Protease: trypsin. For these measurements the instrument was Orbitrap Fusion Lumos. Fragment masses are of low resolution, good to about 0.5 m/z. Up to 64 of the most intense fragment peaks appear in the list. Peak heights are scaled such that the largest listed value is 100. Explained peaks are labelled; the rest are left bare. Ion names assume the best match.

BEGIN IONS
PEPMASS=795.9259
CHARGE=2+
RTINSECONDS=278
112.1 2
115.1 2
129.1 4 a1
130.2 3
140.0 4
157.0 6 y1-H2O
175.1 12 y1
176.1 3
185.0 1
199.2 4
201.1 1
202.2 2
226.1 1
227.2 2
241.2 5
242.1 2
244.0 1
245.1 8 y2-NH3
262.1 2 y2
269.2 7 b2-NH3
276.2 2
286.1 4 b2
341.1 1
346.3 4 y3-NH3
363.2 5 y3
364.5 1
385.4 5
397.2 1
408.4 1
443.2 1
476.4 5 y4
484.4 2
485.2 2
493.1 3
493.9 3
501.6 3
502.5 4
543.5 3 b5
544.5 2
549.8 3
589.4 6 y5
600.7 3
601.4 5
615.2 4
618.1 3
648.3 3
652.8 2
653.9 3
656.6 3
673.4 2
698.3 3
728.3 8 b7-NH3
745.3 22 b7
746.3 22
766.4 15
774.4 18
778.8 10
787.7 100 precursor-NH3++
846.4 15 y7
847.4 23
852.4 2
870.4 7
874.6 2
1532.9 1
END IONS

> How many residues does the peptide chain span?
Its length is 14 residues.

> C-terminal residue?
Arginine, R.

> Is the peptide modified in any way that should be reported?
No.

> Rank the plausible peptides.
{"REIGSSDKEILTSR": "99%"}

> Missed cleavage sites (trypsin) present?
Yes: after R1 and K8 (2 in all).